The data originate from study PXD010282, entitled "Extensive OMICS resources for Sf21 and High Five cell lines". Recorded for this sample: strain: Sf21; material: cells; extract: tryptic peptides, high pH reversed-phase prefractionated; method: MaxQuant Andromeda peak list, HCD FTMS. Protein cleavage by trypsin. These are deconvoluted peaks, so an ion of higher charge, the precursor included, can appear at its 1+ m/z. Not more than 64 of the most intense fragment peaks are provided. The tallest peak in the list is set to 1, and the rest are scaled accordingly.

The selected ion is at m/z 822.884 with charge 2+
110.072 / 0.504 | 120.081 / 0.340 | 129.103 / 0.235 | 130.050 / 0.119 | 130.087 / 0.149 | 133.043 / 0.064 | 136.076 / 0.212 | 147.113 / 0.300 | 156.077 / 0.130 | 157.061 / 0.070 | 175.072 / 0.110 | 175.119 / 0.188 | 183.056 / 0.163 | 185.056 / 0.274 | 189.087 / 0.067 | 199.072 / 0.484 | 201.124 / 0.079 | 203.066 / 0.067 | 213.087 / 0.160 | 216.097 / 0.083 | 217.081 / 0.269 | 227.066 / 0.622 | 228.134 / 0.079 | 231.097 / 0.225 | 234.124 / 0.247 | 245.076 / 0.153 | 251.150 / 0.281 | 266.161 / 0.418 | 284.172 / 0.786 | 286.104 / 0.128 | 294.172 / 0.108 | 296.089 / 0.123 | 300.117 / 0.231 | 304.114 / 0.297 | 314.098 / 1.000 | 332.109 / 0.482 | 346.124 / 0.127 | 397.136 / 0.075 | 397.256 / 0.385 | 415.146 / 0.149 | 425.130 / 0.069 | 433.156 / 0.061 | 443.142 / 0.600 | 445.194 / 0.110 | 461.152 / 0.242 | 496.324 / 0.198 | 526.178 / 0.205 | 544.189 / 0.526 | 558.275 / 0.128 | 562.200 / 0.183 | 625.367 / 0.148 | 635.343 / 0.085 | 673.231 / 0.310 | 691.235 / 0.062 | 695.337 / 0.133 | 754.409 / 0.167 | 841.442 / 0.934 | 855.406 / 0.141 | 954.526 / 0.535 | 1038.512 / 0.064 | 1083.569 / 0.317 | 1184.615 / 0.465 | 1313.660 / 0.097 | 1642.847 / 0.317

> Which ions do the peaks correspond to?
y1 +K = 147.113 | y2 +H = 284.172 | y3 +L = 397.256 | y4 +V = 496.324 | y5 +E = 625.367 | y6 +E = 754.409 | y7 +S = 841.442 | y8 +I = 954.526 | y9 +E = 1083.569 | y10 +T = 1184.615 | y11 +E = 1313.660 | b1 +[Acetyl]-S = 130.050 | b2 +D = 245.076 | b3 +S = 332.109 | b4 +E = 461.152 | b5 +T = 562.200 | y1-H2O = 129.103 | y1-NH3 = 130.087 | y2-H2O = 266.161 | b2-H2O = 227.066 | b3-H2O = 314.098 | b4-H2O = 443.142 | b5-H2O = 544.189 | b6-H2O = 673.231 | a2 = 217.081 | a3 = 304.114 | a4 = 433.156 | int. DS-CO = 175.072 | int. DS-H2O = 185.056 | int. IS = 201.124 | int. DS = 203.066 | int. ET-H2O = 213.087 | int. ET = 231.097 | int. LH = 251.150 | int. SEE = 346.124 | int. SEEV = 445.194 | imm. H = 110.072

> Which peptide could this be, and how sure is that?
[Acetyl]-SDSETEISEEVLHK
ID confidence: confident, 99%

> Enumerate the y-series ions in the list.
y1, y2, y3, y4, y5, y6, y7, y8, y9, y10 and y11.

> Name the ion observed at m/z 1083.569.
The ion at m/z 1083.569 is y9, corresponding to the last 9 residues (EISEEVLHK), charge 1+.